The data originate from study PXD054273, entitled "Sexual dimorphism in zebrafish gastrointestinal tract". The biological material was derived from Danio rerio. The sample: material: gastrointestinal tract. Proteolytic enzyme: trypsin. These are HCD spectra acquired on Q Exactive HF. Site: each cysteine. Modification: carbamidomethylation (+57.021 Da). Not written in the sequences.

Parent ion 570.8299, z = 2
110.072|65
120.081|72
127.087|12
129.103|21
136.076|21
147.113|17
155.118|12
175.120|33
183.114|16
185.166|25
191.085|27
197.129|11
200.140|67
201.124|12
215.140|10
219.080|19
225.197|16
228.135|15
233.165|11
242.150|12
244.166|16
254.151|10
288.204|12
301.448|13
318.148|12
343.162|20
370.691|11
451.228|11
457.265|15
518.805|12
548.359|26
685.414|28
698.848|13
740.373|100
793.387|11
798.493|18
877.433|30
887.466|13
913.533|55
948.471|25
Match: NIDLHFIIR
P(correct): 99%
Mods: none
Calculated monoisotopic mass: 1139.6451 Da
Precursor mass error: +0.1 ppm
Cleavages seen: 7 of 8
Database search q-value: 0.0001
Protein's organism: Danio rerio
Measured neutral mass: 1139.645 Da
Fragment ions:
175.120  y1
288.204  y2
548.359  y4
685.414  y5
798.493  y6
913.533  y7
457.265  y7^2
228.135  b2
343.162  b3
740.373  b6
370.691  b6^2
200.140  a2
110.072  Imm-H
120.081  Imm-F